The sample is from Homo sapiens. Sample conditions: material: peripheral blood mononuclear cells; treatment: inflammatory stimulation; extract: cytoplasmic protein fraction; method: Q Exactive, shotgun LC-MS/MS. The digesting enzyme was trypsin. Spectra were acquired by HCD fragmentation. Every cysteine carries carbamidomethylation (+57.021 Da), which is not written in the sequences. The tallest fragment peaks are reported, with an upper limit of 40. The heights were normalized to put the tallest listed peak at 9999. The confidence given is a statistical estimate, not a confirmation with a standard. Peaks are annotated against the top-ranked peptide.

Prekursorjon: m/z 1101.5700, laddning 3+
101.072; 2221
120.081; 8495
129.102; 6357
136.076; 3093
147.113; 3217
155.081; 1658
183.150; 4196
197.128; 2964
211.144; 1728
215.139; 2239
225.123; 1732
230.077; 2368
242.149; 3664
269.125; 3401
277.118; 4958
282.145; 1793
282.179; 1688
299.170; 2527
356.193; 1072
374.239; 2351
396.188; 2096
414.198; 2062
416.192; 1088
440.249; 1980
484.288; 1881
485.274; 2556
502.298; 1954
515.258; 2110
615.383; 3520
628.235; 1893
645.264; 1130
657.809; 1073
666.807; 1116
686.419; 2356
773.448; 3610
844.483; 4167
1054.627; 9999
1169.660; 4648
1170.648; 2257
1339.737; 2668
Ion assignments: 101.072 = Imm-Q, 120.081 = Imm-F, 129.102 = y1-H2O, 147.113 = y1, 155.081 = internal PG, 183.150 = internal PI-CO, 197.128 = internal TL-H2O, 211.144 = internal PI, 215.139 = internal TL, 230.077 = b2, 242.149 = internal IQ, 269.125 = internal NPG, 277.118 = internal FE, 282.179 = internal PIA, 299.170 = internal IQG, 356.193 = internal IQN, 374.239 = y3, 414.198 = internal QGID, 416.192 = internal PGNF, 440.249 = internal PIASA, 484.288 = y4-H2O, 485.274 = y4-NH3, 502.298 = y4, 515.258 = internal PGNFV, 615.383 = y5, 628.235 = b6-NH3, 645.264 = b6, 657.809 = b12-H2O 2+, 666.807 = b12 2+, 686.419 = y6, 773.448 = y7, 844.483 = y8, 1054.627 = y10, 1169.660 = y11
Candidates:
1) DNPGNFVKTEETLFEIQGIDPIASAIQNLK selected as M+1 - high, 90%
Elemental formula: C147H233N37O49; Explained intensity: 88%; Cleavages seen: 12 of 29; Protein match: TRAF family member-associated NF-kappa-B activator (TANK, Q92844); Location: 275-304; Species: Homo sapiens; Residues whose order the peaks leave open: D1-N2, P3-F6, V7-T12, L13-I19, P21-I22, N28-L29